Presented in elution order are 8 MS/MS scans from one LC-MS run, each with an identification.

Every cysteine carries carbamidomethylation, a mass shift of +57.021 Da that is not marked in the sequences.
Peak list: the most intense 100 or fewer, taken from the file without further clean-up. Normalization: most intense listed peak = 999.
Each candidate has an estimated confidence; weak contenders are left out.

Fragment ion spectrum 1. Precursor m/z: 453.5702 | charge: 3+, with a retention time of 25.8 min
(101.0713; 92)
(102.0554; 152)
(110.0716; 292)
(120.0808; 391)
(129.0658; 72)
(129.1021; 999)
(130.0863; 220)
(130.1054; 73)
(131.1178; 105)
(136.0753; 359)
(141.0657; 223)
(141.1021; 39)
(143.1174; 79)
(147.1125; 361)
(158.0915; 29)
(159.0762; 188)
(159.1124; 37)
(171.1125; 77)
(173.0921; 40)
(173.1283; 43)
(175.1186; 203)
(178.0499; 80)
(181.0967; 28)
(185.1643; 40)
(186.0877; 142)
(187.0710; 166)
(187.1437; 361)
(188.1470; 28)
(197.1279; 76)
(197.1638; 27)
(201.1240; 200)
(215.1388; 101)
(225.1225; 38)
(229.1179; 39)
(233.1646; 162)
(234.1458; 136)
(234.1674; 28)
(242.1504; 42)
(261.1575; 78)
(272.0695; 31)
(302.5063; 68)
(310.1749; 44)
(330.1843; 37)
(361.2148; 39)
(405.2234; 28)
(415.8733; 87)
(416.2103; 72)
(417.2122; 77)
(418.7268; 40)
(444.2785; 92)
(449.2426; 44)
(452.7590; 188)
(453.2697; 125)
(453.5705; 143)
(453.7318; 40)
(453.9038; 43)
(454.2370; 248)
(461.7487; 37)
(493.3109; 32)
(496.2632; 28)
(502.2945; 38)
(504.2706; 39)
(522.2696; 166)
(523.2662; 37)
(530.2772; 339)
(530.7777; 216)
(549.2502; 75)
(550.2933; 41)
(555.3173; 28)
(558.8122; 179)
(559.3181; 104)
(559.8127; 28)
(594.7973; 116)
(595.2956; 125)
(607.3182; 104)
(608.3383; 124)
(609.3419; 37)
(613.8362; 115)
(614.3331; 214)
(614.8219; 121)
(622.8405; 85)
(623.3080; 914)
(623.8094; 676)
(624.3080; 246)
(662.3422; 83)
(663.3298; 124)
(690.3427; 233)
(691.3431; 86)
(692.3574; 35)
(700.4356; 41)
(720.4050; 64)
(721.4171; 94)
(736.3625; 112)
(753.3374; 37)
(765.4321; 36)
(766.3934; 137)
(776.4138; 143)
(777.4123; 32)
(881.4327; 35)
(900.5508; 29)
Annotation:
mz,ion
102.0554,Imm-E
110.0716,Imm-H
120.0808,Imm-F
136.0753,Imm-Y
143.1174,a2
158.0915,y1-17
171.1125,b2
175.1186,y1
415.8733,y10(3+)
416.2103,y10(3+) M+1
453.5705,precursor(3+)
453.9038,precursor(3+) M+1
461.7487,y7(2+)
522.2696,y4
530.2772,y8(2+)
530.7777,y8(2+) M+1
594.7973,y9(2+)
595.2956,y9(2+) M+1
623.3080,y10(2+)
623.8094,y10(2+) M+1
624.3080,y10(2+) M+2
766.3934,y6
Top candidate: LGEHRPFPYSR (prob. 99%)
Bond coverage: 7 of 10
Protein's organism: Nasonia vitripennis
Measured neutral mass: 1357.689 Da

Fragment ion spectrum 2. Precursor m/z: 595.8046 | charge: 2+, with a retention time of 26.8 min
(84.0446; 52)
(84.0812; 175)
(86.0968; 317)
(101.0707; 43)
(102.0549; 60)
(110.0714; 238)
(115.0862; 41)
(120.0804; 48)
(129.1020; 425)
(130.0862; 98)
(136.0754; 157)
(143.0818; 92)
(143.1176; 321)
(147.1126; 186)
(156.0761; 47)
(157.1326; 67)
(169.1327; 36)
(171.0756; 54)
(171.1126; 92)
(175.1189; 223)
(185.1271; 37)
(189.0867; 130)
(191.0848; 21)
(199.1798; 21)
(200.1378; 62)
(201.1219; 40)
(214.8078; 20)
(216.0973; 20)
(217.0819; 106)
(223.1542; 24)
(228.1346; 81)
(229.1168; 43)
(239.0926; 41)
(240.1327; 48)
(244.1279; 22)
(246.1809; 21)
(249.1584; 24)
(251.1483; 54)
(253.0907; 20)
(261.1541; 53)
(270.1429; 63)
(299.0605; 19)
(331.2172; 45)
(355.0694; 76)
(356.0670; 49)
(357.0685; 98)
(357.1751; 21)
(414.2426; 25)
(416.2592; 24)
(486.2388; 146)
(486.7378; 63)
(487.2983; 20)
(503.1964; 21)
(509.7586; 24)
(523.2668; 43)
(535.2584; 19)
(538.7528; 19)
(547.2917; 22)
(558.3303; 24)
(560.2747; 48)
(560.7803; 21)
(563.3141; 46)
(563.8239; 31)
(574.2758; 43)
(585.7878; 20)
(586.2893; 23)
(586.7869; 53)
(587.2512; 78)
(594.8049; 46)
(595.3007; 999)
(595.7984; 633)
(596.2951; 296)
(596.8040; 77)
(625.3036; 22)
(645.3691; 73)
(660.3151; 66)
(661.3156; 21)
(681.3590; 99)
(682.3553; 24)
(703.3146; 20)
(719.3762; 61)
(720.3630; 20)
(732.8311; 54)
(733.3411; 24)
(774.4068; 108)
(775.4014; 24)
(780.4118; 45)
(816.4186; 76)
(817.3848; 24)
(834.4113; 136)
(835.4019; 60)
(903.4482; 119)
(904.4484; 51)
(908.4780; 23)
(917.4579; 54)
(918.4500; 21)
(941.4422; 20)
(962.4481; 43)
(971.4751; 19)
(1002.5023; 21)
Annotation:
mz,ion
84.0446,Imm-E-18
86.0968,Imm-L/I
101.0707,Imm-Q
102.0549,Imm-E
171.0756,b2-18
175.1189,y1
189.0867,b2
270.1429,b3-18
416.2592,y3
487.2983,y4
558.3303,y5
586.7869,precursor-18(2+)
595.7984,precursor(2+)
596.2951,precursor(2+) M+1
645.3691,y6
774.4068,y7
903.4482,y8
904.4484,y8 M+1
1002.5023,y9
Top candidate: STVEESAALQR (prob. 99%)
Bond coverage: 8 of 10
Measured neutral mass: 1189.595 Da

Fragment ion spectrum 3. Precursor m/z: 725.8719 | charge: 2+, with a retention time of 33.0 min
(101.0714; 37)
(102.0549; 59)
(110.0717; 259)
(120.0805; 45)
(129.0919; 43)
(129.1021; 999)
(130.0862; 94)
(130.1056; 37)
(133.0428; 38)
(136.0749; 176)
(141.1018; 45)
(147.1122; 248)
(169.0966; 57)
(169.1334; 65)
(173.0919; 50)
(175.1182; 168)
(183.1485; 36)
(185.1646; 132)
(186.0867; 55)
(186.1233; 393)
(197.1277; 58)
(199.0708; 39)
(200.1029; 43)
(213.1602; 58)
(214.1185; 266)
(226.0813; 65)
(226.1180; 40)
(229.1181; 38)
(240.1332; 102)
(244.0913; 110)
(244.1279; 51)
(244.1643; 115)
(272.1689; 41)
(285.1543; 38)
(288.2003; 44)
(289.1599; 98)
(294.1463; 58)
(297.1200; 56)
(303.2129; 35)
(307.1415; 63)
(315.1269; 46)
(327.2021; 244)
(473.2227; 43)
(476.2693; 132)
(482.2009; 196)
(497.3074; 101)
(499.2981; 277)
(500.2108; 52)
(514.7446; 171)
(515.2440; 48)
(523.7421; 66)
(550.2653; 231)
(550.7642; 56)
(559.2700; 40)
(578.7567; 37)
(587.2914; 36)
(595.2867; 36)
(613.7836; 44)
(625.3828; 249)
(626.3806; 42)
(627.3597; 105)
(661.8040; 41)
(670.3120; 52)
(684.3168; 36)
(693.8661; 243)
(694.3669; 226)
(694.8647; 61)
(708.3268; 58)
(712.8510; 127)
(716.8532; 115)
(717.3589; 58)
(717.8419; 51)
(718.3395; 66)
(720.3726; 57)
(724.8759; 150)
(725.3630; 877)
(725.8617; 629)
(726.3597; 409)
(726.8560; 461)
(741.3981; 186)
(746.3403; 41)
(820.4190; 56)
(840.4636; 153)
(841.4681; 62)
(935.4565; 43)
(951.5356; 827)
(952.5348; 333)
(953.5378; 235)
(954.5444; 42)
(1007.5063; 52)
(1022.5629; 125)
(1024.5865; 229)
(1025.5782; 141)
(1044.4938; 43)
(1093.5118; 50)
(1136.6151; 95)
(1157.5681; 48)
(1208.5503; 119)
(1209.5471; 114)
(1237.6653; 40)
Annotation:
mz,ion
101.0714,Imm-Q
102.0549,a1
175.1182,y1
226.0813,b2-18
244.0913,b2
289.1599,y3
297.1200,b3-18
315.1269,b3
476.2693,y9(2+)
482.2009,b5-18
499.2981,y5
500.2108,b5
627.3597,y6
741.3981,y7
951.5356,y9
952.5348,y9 M+1
953.5378,y9 M+2
954.5444,y9 M+3
1022.5629,y10
1136.6151,y11
Top candidate: ENANAPINQPIGGR (prob. 99%)
Bond coverage: 9 of 13
Measured neutral mass: 1449.729 Da

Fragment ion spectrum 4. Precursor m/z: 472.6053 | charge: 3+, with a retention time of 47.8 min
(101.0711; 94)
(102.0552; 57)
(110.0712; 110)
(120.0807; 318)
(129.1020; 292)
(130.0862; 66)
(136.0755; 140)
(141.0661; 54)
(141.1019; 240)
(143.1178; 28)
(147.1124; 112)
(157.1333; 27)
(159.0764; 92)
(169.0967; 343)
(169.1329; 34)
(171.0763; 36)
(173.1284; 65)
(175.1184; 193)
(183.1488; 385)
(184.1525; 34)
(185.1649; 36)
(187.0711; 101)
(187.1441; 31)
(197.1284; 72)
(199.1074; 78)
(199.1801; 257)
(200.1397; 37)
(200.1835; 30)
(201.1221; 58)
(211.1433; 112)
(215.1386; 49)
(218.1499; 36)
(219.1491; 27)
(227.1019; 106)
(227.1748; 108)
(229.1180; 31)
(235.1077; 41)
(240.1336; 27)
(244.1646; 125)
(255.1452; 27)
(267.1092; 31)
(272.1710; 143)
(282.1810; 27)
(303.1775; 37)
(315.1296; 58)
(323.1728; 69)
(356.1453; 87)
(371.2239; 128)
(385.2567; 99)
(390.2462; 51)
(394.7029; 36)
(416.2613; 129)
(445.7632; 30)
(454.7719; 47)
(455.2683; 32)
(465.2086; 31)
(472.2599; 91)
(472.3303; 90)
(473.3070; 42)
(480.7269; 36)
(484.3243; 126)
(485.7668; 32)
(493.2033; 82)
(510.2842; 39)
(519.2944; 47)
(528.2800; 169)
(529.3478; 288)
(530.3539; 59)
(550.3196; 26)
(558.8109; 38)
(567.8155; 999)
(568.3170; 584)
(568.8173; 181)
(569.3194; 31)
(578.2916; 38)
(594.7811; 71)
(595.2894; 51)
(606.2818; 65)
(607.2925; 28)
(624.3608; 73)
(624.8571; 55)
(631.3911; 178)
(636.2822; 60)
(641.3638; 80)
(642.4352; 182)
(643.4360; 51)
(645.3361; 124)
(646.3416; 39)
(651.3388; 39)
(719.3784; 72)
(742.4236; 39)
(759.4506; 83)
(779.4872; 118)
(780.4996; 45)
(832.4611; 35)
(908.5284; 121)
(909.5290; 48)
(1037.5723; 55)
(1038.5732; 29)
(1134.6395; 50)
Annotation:
mz,ion
101.0711,Imm-Q
102.0552,Imm-E
110.0712,Imm-H
141.1019,a2
169.0967,b2
175.1184,y1
282.1810,b3
303.1775,y2
356.1453,internal PEE
390.2462,y6(2+)
416.2613,y3
445.7632,y7-18(2+)
454.7719,y7(2+)
493.2033,internal PEEH
510.2842,y8-18(2+)
519.2944,y8(2+)
529.3478,y4
530.3539,y4 M+1
558.8109,y9-18(2+)
567.8155,y9(2+)
568.3170,y9(2+) M+1
568.8173,y9(2+) M+2
569.3194,y9(2+) M+3
624.3608,y10(2+)
624.8571,y10(2+) M+1
642.4352,y5
643.4360,y5 M+1
779.4872,y6
908.5284,y7
909.5290,y7 M+1
1037.5723,y8
1038.5732,y8 M+1
1134.6395,y9
Top candidate: APIPEEHIILQR (prob. 99%)
Bond coverage: 10 of 11
Measured neutral mass: 1414.794 Da

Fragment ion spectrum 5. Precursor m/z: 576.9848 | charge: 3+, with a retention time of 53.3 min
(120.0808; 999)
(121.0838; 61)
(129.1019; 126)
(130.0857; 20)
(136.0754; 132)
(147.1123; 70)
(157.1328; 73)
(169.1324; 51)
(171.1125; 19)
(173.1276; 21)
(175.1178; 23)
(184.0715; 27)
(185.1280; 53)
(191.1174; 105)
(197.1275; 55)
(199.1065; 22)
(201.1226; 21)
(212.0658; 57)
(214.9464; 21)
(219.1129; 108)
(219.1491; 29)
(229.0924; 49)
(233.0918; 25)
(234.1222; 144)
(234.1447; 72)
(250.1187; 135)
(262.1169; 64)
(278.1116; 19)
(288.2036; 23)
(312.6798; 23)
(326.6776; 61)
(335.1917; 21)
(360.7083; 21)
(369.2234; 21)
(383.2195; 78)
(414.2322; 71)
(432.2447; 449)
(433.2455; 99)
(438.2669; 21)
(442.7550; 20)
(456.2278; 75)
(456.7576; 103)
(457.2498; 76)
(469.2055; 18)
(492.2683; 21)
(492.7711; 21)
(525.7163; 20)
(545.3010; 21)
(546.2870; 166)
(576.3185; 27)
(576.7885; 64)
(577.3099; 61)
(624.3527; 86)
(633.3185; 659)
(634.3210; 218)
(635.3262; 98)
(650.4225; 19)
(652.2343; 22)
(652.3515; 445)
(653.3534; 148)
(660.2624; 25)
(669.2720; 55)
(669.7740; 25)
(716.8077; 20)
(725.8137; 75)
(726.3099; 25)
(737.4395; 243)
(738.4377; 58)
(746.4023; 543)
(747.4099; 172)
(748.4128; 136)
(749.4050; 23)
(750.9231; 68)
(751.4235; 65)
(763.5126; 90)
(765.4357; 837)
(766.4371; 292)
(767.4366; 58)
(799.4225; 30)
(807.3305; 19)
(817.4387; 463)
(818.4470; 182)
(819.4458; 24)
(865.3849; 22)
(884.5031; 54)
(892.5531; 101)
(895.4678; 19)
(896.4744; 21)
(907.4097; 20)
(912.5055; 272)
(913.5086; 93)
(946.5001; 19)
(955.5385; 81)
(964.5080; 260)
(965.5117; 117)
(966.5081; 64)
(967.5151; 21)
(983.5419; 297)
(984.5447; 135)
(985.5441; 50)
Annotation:
mz,ion
120.0808,Imm-F
121.0838,Imm-F M+1
129.1019,y1-18
130.0857,y1-17
147.1123,y1
157.1328,internal AL-28
169.1324,internal PV-28
171.1125,internal PT-28
173.1276,internal LS-28
185.1280,internal AL
191.1174,internal FA-28
197.1275,internal PV
199.1065,internal PT
201.1226,internal LS
212.0658,b2-17
219.1129,internal FA
229.0924,b2
234.1447,y2
326.6776,b6(2+)
335.1917,y3
383.2195,b7(2+)
414.2322,y4-18
432.2447,y4
433.2455,y4 M+1
456.2278,b4
456.7576,b8(2+)
492.2683,b9(2+)
492.7711,b9(2+) M+1
546.2870,y5
624.3527,a6
633.3185,y6
634.3210,y6 M+1
635.3262,y6 M+2
652.3515,b6
653.3534,b6 M+1
737.4395,a7
738.4377,a7 M+1
746.4023,y7
747.4099,y7 M+1
748.4128,y7 M+2
750.9231,y14(2+)
751.4235,y14(2+) M+1
765.4357,b7
766.4371,b7 M+1
767.4366,b7 M+2
799.4225,y8-18
817.4387,y8
818.4470,y8 M+1
819.4458,y8 M+2
884.5031,a8
895.4678,b8-17
896.4744,b8-17 M+1
912.5055,b8
913.5086,b8 M+1
946.5001,y9-18
955.5385,a9
964.5080,y9
965.5117,y9 M+1
966.5081,y9 M+2
967.5151,y9 M+3
983.5419,b9
984.5447,b9 M+1
985.5441,b9 M+2
Top candidate: NNARPVIFALSNPTSK (prob. 99%)
Bond coverage: 12 of 15
Measured neutral mass: 1727.933 Da

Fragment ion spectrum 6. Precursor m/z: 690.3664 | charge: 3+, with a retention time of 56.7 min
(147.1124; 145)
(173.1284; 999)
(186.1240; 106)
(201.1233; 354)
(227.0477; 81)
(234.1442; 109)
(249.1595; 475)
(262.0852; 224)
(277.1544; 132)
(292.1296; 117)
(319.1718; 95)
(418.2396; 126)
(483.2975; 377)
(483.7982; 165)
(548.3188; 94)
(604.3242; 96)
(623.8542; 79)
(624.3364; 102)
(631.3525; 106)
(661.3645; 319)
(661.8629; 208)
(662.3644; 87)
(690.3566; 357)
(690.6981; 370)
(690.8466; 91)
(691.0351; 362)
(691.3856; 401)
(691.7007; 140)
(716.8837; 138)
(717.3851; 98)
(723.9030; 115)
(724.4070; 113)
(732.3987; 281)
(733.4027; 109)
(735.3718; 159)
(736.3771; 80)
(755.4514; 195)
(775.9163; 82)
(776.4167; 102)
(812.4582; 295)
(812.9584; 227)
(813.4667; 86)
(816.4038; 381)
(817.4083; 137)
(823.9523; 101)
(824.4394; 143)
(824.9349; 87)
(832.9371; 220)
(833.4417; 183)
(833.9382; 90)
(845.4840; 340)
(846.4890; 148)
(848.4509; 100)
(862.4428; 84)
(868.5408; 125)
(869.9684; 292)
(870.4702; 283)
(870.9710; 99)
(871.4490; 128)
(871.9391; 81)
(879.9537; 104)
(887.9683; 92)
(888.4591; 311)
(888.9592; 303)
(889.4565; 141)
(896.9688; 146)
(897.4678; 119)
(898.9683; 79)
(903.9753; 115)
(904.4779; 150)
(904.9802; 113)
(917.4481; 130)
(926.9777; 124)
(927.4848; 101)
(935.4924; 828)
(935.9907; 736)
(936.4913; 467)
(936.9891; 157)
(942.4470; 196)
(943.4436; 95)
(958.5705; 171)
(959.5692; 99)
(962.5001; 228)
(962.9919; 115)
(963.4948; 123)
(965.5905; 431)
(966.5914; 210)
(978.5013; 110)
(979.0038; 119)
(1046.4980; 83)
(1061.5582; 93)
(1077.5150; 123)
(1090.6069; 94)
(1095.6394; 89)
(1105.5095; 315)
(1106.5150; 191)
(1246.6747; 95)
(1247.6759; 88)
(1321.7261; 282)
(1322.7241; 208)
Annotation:
mz,ion
249.1595,a2
277.1544,b2
319.1718,y3
418.2396,y4
548.3188,y10(2+)
604.3242,y11-17(2+)
631.3525,y6
661.3645,y12(2+)
661.8629,y12(2+) M+1
662.3644,y12(2+) M+2
716.8837,y13-17(2+)
717.3851,y13-17(2+) M+1
732.3987,y7
733.4027,y7 M+1
775.9163,y14(2+)
776.4167,y14(2+) M+1
832.9371,y15(2+)
833.4417,y15(2+) M+1
833.9382,y15(2+) M+2
845.4840,y8
846.4890,y8 M+1
887.9683,y16-18(2+)
888.4591,y16-17(2+)
888.9592,y16-17(2+) M+1
889.4565,y16-17(2+) M+2
896.9688,y16(2+)
897.4678,y16(2+) M+1
958.5705,y9
959.5692,y9 M+1
978.5013,y17(2+)
979.0038,y17(2+) M+1
1095.6394,y10
1321.7261,y12
1322.7241,y12 M+1
Top candidate: IYQNTQPEHIITNVVSGR (prob. 99%)
Bond coverage: 12 of 17
Protein's organism: Nasonia vitripennis
Measured neutral mass: 2068.077 Da

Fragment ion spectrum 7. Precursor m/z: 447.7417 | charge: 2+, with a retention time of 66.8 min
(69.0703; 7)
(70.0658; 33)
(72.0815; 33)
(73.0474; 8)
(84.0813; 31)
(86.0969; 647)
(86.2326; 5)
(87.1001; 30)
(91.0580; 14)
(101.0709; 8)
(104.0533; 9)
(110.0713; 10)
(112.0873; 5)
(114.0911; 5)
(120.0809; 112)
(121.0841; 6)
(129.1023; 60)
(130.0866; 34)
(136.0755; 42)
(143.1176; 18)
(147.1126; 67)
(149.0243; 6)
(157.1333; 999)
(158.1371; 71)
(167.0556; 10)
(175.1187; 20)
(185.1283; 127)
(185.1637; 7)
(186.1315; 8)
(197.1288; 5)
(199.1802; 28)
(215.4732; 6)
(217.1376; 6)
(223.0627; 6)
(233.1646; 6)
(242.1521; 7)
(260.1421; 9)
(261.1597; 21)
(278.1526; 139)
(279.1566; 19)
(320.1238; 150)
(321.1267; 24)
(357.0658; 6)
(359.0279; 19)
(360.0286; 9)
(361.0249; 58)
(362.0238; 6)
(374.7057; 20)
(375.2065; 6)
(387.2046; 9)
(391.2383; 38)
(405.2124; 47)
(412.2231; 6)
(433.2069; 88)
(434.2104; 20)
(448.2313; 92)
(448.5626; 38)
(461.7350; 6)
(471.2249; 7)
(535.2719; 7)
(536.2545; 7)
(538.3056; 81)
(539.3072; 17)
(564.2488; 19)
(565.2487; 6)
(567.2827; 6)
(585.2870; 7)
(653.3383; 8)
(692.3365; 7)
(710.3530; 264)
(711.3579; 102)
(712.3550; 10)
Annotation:
mz,ion
84.0813,Imm-K-17
86.0969,Imm-L/I
87.1001,Imm-L/I M+1
104.0533,Imm-M
120.0809,Imm-F
121.0841,Imm-F M+1
129.1023,y1-18
130.0866,y1-17
147.1126,y1
157.1333,a2
158.1371,a2 M+1
185.1283,b2
186.1315,b2 M+1
233.1646,internal FL-28
242.1521,b3
260.1421,y2-18
261.1597,internal FL
278.1526,y2
279.1566,y2 M+1
320.1238,internal GDF
321.1267,internal GDF M+1
391.2383,y3
412.2231,y7(2+)
433.2069,internal IGDF
434.2104,internal IGDF M+1
538.3056,y4
539.3072,y4 M+1
653.3383,y5
692.3365,y6-18
710.3530,y6
711.3579,y6 M+1
712.3550,y6 M+2
Top candidate: AIGDFLMK (prob. 99%)
Bond coverage: 7 of 7
Protein's organism: Nasonia vitripennis
Measured neutral mass: 893.469 Da

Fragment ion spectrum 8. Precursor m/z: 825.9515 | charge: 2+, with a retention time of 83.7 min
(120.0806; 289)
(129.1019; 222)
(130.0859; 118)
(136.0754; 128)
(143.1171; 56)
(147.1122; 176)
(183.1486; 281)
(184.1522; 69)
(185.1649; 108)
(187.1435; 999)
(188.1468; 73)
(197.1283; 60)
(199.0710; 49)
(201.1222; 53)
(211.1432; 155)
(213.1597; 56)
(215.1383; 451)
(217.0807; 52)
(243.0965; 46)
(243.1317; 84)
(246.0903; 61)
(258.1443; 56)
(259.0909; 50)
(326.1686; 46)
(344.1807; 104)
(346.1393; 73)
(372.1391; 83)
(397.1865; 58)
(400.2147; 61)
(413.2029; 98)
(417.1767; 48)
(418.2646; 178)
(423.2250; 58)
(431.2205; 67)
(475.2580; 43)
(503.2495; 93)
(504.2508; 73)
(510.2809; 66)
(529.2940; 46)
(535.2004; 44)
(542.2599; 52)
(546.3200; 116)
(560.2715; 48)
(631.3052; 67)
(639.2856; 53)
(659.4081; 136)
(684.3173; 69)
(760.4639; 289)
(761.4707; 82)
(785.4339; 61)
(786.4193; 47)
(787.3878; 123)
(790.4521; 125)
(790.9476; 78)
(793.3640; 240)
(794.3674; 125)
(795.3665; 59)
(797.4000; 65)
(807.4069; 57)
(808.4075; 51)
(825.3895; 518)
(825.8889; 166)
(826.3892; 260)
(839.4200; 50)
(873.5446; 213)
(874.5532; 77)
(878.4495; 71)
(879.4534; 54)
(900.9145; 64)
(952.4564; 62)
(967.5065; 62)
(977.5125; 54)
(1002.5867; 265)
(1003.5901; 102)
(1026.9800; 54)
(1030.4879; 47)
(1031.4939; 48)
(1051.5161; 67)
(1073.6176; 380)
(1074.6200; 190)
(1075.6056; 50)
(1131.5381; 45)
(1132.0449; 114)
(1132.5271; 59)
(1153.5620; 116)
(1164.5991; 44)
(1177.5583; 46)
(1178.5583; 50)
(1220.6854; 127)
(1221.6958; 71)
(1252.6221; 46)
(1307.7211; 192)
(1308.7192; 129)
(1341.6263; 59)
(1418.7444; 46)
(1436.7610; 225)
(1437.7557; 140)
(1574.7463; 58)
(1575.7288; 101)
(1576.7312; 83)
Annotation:
mz,ion
120.0806,Imm-F
129.1019,y1-18
130.0859,y1-17
147.1122,y1
187.1435,a2
188.1468,a2 M+1
197.1283,b2-18
199.0710,internal ES-18
215.1383,b2
217.0807,internal ES
243.1317,internal IE
326.1686,b3-18
344.1807,b3
413.2029,b4-18
418.2646,y4
431.2205,b4
529.2940,y5-17
546.3200,y5
560.2715,b5-18
631.3052,b6-18
659.4081,y6
760.4639,y7
761.4707,y7 M+1
873.5446,y8
874.5532,y8 M+1
1002.5867,y9
1003.5901,y9 M+1
1073.6176,y10
1074.6200,y10 M+1
1220.6854,y11
1221.6958,y11 M+1
1307.7211,y12
1308.7192,y12 M+1
1418.7444,y13-18
1436.7610,y13
1437.7557,y13 M+1
Top candidate: TIESFAELTLQSAIK (prob. 99%)
Bond coverage: 11 of 14
Protein's organism: Nasonia vitripennis
Measured neutral mass: 1649.888 Da
Apparently also in the isolation window: ISQAVDAGIIFSTDSK [z=2] - b2 201.1222, b4 400.2147, y6 684.3173, y7 797.4000, y9 967.5065

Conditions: The sample material stems from Nasonia vitripennis. The enzyme used for digestion was trypsin. Instrument: Q Exactive HF.